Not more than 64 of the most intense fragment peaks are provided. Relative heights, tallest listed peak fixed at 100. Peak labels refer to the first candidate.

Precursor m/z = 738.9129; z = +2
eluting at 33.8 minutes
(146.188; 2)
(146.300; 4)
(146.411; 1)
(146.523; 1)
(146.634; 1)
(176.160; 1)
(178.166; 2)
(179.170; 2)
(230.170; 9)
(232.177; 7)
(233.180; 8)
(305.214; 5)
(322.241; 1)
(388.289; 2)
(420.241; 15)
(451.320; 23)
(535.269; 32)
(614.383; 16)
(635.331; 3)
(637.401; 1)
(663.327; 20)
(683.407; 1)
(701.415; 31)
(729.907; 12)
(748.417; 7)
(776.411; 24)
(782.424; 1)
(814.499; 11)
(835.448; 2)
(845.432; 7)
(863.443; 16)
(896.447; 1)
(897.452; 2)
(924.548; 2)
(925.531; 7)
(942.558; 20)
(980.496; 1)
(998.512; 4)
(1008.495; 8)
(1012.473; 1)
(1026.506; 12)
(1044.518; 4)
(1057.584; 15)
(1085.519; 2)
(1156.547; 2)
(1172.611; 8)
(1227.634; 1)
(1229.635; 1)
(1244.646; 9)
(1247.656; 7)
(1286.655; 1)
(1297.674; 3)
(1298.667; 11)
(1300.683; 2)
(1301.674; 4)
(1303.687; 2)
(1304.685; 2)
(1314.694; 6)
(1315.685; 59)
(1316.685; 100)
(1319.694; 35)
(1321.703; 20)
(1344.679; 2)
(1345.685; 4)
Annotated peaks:
* 451.320 = y1
* 614.383 = y2
* 701.415 = y3
* 814.499 = y4
* 942.558 = y5
* 1057.584 = y6
* 420.241 = b1
* 535.269 = b2
* 663.327 = b3
* 776.411 = b4
* 863.443 = b5
* 1026.506 = b6
* 683.407 = y3-H2O
* 924.548 = y5-H2O
* 925.531 = y5-NH3
* 845.432 = b5-H2O
* 1008.495 = b6-H2O
* 635.331 = a3
* 748.417 = a4
* 835.448 = a5
* 998.512 = a6
* 729.907 = precursor-H2O(2+)
* 305.214 = cleaved tag
Potential peptides:
1. (+304.21)-DDQLSYK(+304.21): 0.99
Share of listed intensity explained: 47%
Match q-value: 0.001
Protein's organism: Mus musculus

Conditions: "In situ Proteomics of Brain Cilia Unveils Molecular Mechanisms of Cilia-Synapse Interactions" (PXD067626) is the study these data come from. Biological source: Mus musculus. Sample details: extract: streptavidin-enriched biotinylated proteins; fraction: fraction 4. Enzymatic digestion was performed using trypsin. Precursors were fragmented using HCD.